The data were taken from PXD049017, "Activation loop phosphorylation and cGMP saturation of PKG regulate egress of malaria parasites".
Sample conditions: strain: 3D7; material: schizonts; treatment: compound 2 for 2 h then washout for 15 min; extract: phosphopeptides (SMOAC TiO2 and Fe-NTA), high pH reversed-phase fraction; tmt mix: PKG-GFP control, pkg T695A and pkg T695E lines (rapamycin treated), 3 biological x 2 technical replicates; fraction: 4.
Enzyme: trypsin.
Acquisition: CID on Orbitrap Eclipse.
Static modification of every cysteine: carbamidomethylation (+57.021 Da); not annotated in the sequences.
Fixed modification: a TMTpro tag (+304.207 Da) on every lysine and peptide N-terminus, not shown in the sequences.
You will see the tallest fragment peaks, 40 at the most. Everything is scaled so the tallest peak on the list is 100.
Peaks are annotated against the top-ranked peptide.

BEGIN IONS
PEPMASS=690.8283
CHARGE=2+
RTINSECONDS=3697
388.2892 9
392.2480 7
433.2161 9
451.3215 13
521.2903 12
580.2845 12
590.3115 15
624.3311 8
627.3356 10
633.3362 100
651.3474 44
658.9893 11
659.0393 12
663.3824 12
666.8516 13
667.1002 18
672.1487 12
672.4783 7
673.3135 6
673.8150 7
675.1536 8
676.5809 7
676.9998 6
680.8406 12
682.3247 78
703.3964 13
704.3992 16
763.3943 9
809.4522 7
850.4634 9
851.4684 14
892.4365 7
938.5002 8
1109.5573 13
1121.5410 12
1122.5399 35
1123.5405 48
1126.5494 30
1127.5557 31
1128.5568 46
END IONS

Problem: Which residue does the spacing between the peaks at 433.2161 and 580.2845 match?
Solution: The gap comes to 147.0684. The residue that fits is phenylalanine (F), residue mass 147.0684.

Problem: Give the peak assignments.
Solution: 392.25 -> b_1+, 433.22 -> y_4+, 521.29 -> b_2+, 580.28 -> y_5+, 590.31 -> b_3-H3PO4+, 682.32 -> prec-NH3++, 703.40 -> b_4-H3PO4+, 850.46 -> b_5-H3PO4+

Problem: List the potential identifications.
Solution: SES[Phospho]IFSGNR - firm

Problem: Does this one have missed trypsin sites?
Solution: It has none.